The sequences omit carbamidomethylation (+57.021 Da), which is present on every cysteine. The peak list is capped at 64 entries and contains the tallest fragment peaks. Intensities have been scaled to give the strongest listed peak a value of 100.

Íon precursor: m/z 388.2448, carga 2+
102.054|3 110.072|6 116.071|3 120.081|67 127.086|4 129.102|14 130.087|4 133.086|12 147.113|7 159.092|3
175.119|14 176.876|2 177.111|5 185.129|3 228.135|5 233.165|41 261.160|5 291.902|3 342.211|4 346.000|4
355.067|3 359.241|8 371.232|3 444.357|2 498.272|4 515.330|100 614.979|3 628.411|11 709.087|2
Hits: {"FIGVALR": "80%"}
Observed mass: 774.475 Da
Annotation:
175.119 → y1+
359.241 → y3+
515.330 → y5+
628.411 → y6+
261.160 → b2+
342.211 → y3-NH3+
233.165 → a2+
185.129 → int. AL
228.135 → int. GVA
120.081 → Imm-F

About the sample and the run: Species sampled: Saccharomyces cerevisiae. The study asks how assembly of respiratory complex IV and ATP synthase (complex V) is coordinated in yeast mitochondria, identifying the protein Mra1 as a brake on complex IV assembly. Mitochondria from wild-type and knockout yeast were analysed by complexome profiling (blue-native gel slices) and by differential label-free proteomics of triplicate mitochondrial preparations. Recorded for this sample: material: mitochondria. Digestion enzyme: trypsin. The instrument in this experiment was Orbitrap Exploris 480.